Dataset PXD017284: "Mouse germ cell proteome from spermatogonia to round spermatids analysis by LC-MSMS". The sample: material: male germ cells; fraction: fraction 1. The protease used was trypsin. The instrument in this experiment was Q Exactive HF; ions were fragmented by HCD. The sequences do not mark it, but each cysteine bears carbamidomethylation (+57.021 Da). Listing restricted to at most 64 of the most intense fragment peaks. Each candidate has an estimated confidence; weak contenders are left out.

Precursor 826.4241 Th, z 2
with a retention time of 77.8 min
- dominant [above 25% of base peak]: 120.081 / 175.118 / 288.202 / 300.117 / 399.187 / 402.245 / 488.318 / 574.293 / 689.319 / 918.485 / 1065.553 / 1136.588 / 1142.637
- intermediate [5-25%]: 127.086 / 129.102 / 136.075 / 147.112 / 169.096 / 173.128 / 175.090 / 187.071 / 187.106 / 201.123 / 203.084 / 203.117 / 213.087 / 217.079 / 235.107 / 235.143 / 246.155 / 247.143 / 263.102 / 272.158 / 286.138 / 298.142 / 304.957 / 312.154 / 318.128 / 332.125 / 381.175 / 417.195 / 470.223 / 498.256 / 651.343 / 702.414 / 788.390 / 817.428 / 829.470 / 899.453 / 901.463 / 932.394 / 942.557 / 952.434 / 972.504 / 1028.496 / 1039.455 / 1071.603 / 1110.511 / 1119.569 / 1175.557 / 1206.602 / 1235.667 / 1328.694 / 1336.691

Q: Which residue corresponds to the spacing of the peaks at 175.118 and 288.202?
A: They sit 113.084 apart, and that matches leucine or isoleucine (L/I) (residue mass 113.084).

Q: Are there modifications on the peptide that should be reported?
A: Yes. On the peptide: deamidation on N11.

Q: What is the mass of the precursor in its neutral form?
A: 1650.834 Da. Working: subtract the proton mass 1.00728 from the m/z, then multiply by 2.

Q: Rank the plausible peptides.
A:
* VSETVAFTDVN(deam)SILR	0.98

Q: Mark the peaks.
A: imm. F 120.081, b2-H2O+ 169.096, int(TV-CO) 173.128, y1+ 175.118, b2+ 187.106, int(TV) 201.123, int(SE) 217.079, int(TVA) 272.158, y2+ 288.202, b3-H2O+ 298.142, int(SET-H2O) 300.117, int(SET) 318.128, b4-H2O+ 399.187, b4+ 417.195, y4+ 488.318, b5-H2O+ 498.256, y6+ 702.414, y7+ 817.428, y8-NH3+ 901.463, y8+ 918.485, y9+ 1065.553, y10-NH3+ 1119.569, y10+ 1136.588, y11+ 1235.667, y12+ 1336.691

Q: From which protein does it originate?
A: Bifunctional glutamate/proline--tRNA ligase (Eprs1, Q8CGC7), residues 42 to 56.

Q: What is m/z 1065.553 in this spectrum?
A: Ion y9+ is the peak at m/z 1065.553: the last 9 residues (FTDVNSILR), charge 1+.

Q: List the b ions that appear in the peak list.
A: b2 and b4.